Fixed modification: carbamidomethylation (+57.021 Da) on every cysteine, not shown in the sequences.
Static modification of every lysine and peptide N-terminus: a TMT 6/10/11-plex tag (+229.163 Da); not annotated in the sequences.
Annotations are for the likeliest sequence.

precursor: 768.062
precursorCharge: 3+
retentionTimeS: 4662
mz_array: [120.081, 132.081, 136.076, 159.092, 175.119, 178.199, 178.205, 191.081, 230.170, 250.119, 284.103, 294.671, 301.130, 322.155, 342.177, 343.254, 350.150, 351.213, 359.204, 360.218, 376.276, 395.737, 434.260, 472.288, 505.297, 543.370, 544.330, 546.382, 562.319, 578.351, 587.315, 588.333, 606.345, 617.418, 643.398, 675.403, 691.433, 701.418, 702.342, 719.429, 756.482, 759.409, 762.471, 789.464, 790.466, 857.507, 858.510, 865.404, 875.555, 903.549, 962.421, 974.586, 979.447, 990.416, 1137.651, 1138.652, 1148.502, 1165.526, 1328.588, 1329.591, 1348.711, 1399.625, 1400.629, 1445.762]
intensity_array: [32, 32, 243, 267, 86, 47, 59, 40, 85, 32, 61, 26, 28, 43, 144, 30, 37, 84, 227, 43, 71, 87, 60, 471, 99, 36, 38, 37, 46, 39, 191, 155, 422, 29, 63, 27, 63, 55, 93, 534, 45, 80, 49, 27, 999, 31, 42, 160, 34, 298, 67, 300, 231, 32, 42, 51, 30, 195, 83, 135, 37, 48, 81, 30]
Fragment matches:
* 175.119 = y1
* 359.204 = y3
* 472.288 = y4
* 587.315 = y5
* 702.342 = y6
* 865.404 = y7
* 979.447 = y8
* 1165.526 = y9
* 1328.588 = y10
* 1399.625 = y11
* 434.260 = b2
* 505.297 = b3
* 606.345 = b4
* 719.429 = b5
* 790.466 = b6
* 903.549 = b7
* 974.586 = b8
* 1137.651 = b9
* 342.177 = y3-NH3
* 962.421 = y8-NH3
* 1148.502 = y9-NH3
* 588.333 = b4-H2O
* 701.418 = b5-H2O
* 578.351 = a4
* 691.433 = a5
* 762.471 = a6
* 875.555 = a7
* 301.130 = int. WN
* 322.155 = int. YW-CO
* 350.150 = int. YW
* 120.081 = imm F
* 136.076 = imm Y
* 159.092 = imm W
* 230.170 = intact tag
* 1138.652 = b9 isotope
* 1329.591 = y10 isotope
* 1400.629 = y11 isotope
Candidate: GFATLALAYWNYDDLPSR (confidence 99%)
Mods: only the fixed ones | Chemical formula: C105[13C]4H157N24[15N]O30 | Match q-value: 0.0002 | From protein: Bile acid-CoA:amino acid N-acyltransferase (Baat, Q91X34) | Neutral mass: 2301.164 Da

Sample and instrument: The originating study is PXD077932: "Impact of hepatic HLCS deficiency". Sample from Mus musculus. Sample conditions: run type: fraction series; material: liver; genotype: Hlcs floxed; time: 24 h fasted; tmt mix: eGFP-injected control and iCre-injected Hlcs liver knockout; fraction: 12. Digestion of the proteins employed trypsin. Instrument and fragmentation method: Orbitrap Fusion Lumos, HCD.